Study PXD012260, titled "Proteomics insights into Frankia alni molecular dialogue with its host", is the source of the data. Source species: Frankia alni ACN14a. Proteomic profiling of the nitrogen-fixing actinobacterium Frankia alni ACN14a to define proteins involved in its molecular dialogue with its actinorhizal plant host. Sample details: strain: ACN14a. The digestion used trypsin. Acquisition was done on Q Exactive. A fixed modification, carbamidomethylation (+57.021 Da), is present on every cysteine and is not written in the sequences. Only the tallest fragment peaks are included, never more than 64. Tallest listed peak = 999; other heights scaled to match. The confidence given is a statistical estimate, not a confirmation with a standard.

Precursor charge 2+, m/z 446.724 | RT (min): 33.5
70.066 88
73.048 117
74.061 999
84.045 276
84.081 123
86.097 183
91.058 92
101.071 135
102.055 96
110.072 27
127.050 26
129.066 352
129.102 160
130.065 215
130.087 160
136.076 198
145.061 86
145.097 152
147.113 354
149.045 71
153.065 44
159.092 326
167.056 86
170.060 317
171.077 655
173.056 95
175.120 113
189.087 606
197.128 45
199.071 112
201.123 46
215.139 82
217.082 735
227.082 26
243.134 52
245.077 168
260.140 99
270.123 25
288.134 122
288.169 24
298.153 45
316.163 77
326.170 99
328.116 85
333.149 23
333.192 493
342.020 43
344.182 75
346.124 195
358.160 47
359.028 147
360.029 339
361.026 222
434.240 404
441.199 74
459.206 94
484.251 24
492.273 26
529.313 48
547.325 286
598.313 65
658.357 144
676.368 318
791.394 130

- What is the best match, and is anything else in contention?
  TDELTWK
Confidence in the match: near certain

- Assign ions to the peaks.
  74.061: a1, 84.045: E-H2O immonium, 84.081: K-NH3 immonium, 86.097: L/I immonium, 102.055: E immonium, 129.102: y1-H2O, 130.087: y1-NH3, 147.113: y1, 159.092: W immonium, 189.087: a2, 197.128: int. LT-H2O, 199.071: b2-H2O, 215.139: int. LT, 217.082: b2, 243.134: int. EL, 245.077: int. DE, 260.140: int. TW-CO, 270.123: int. TW-H2O, 288.134: int. TW, 316.163: y2-NH3, 326.170: int. ELT-H2O, 328.116: b3-H2O, 333.192: y2, 344.182: int. ELT, 346.124: b3, 358.160: int. DEL, 434.240: y3, 441.199: b4-H2O, 459.206: b4, 529.313: y4-H2O, 547.325: y4, 658.357: y5-H2O, 676.368: y5, 791.394: y6

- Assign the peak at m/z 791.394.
  m/z 791.394 is due to y6, that is, the last 6 residues (DELTWK), charge 1+.

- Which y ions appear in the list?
  y1, y2, y3, y4, y5 and y6.

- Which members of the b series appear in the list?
  b2, b3 and b4.